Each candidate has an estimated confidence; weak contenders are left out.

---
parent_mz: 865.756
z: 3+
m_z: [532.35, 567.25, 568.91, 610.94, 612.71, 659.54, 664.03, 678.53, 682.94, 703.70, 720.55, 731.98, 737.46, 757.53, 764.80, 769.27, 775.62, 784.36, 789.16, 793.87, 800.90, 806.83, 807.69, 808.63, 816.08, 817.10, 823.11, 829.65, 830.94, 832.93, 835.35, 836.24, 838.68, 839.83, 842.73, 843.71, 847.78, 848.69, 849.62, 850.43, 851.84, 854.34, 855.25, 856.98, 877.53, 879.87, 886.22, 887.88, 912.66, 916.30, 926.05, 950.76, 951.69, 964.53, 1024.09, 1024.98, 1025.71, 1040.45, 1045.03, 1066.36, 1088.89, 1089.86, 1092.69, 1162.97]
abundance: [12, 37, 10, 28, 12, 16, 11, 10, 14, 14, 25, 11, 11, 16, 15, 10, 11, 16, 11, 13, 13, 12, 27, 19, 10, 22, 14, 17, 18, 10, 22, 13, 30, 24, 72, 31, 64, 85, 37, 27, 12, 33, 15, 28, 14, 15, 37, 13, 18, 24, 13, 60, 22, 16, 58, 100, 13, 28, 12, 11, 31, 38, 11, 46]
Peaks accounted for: y_12++ at 610.94, y_17++ at 842.73, y_18++ at 886.22, y_19++ at 950.76, y_20++ at 1024.09, y_21++ at 1088.89, b_14++ at 731.98, b_16++ at 848.69
Best candidate: GSQFEFESGTSM[+15.9949]ASPHVTGVAALLR
Est. probability: 0.90
Competing matches: none close
Mods: oxidation on M12; Formula: C112H175N31O38S; Share of listed intensity explained: 25%; Bonds covered: 8 of 24; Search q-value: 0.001; Observed mass: 2594.246 Da; Order not shown by the fragments: G1-F4, G9-A13, P15-H16, V17-R25

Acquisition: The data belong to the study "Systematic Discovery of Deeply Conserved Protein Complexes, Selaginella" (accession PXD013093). Source organism: Selaginella moellendorffii. The sample: run type: fraction series; material: green tissue; extract: native protein extract, size exclusion chromatography; fraction: SEC fraction 40. The sample was digested using trypsin. Instrument: Orbitrap Fusion Lumos. Low-resolution MS/MS; allow 0.5 m/z on fragment masses.